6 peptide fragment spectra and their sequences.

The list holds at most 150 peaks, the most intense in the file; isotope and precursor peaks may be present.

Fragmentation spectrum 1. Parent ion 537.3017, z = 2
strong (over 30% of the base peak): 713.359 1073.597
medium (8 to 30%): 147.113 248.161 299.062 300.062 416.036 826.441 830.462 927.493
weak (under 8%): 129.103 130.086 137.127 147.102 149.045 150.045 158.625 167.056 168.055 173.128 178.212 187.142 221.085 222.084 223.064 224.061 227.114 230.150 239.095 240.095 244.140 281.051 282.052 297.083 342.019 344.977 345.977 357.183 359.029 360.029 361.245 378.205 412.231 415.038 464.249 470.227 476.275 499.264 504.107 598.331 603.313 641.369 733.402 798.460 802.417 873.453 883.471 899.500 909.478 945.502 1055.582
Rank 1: SRPASVDLTK
Confidence in the match: 99%
Share of listed intensity explained: 62%
Annotation:
  129.103 y1-H2O
  130.086 y1-NH3
  147.113 y1
  227.114 b2-NH3
  230.150 y2-H2O
  244.140 b2
  248.161 y2
  357.183 b7++
  361.245 y3
  412.231 b4
  464.249 b9++
  470.227 internal PASVD
  476.275 y4
  499.264 b5
  598.331 b6
  713.359 b7
  826.441 b8
  830.462 y8
  899.500 a9
  909.478 b9-H2O
  927.493 b9
  1073.597 prec

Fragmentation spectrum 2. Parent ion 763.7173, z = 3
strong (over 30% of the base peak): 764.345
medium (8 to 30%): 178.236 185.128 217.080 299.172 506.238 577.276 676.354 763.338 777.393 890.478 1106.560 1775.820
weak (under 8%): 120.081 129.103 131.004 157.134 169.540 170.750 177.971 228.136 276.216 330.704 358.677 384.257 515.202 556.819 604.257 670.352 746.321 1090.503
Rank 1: AININGSPTSEVSELTVAC[Carbamidomethyl]AQK
Confidence in the match: 90%
Share of listed intensity explained: 38%
Annotation:
  129.103 y1-H2O
  157.134 a2
  185.128 b2
  217.080 internal SE
  228.136 internal IN
  299.172 b3
  506.238 y4
  577.276 y5
  670.352 b7
  777.393 y7
  890.478 y8
  1106.560 y10

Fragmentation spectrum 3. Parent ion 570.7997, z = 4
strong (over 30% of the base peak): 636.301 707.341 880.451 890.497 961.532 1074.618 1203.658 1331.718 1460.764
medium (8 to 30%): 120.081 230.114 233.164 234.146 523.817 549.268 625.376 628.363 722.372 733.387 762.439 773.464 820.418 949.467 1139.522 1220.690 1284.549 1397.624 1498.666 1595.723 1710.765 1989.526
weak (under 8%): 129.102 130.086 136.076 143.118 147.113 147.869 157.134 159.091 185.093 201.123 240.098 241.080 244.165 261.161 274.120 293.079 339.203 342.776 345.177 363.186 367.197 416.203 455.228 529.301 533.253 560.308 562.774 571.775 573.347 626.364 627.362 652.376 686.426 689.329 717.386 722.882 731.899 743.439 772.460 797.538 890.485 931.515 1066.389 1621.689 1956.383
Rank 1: RLLNQHQALEQELASWESK
Confidence in the match: 99%
Share of listed intensity explained: 64%
Annotation:
  129.102 y1-H2O
  130.086 y1-NH3
  147.113 y1
  159.091 Imm-W
  234.146 y2
  274.120 internal SW
  345.177 y3-H2O
  363.186 y3
  529.301 b9-NH3++
  549.268 y4
  625.376 b5
  636.301 y5
  689.329 y6-H2O
  707.341 y6
  722.372 b12-NH3++
  762.439 b6
  820.418 y7
  890.497 b7
  949.467 y8
  961.532 b8
  1074.618 b9
  1203.658 b10
  1331.718 b11
  1460.764 b12

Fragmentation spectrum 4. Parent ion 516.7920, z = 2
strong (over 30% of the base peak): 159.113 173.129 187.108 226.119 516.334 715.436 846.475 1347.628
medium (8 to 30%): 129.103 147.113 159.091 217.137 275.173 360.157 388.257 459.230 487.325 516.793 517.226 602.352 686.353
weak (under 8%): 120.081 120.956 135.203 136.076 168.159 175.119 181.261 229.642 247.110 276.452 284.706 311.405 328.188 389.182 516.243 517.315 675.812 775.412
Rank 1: SVMIDVIQK
Confidence in the match: 99%
Share of listed intensity explained: 49%
Annotation:
  129.103 y1-H2O
  147.113 y1
  159.113 a2
  187.108 b2
  275.173 y2
  328.188 internal IDV
  360.157 internal MID
  388.257 y3
  459.230 internal VMID
  487.325 y4
  516.793 prec++
  602.352 y5
  715.436 y6
  846.475 y7

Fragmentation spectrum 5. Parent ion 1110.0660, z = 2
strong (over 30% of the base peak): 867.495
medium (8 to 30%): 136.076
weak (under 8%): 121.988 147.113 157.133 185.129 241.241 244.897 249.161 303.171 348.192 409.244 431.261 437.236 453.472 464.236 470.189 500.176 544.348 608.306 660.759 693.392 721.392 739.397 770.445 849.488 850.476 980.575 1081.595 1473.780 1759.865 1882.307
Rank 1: ALYLGDNDFETLPPEIGNLK
Confidence in the match: 90%
Share of listed intensity explained: 84%
Annotation:
  136.076 Imm-Y
  147.113 y1
  157.133 a2
  185.129 b2
  348.192 b3
  409.244 internal TLPP
  431.261 y4
  544.348 y5
  608.306 internal PPEIGN
  770.445 y7
  849.488 y8-H2O
  850.476 y8-NH3
  867.495 y8
  980.575 y9

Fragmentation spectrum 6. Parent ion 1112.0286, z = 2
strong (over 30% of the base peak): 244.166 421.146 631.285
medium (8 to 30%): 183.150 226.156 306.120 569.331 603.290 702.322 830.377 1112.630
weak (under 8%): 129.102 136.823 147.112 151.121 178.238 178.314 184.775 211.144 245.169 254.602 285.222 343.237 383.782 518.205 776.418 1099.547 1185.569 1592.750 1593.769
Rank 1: [Gln->pyro-Glu]-QGHDPIAQLQNNFSDMSIPK
Confidence in the match: 90%
Share of listed intensity explained: 76%
Annotation:
  129.102 y1-H2O
  147.112 y1
  183.150 internal PI-CO
  211.144 internal PI
  226.156 y2-H2O
  244.166 y2
  245.169 y2 M+1
  306.120 b3
  421.146 b4
  518.205 b5
  603.290 a6
  631.285 b6
  702.322 b7
  830.377 b8
  1185.569 b11
  1592.750 y14

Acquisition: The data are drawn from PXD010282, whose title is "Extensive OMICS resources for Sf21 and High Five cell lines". The study covers Spodoptera frugiperda and Trichoplusia ni. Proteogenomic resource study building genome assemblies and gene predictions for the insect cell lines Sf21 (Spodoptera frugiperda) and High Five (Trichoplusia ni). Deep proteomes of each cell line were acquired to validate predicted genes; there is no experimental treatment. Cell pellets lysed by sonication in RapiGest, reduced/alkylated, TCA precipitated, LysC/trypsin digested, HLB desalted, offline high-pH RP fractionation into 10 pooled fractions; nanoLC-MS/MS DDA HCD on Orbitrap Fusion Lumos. The protease here was trypsin. Multiply charged fragments may be listed at their singly charged m/z, since the data were charge-deconvoluted.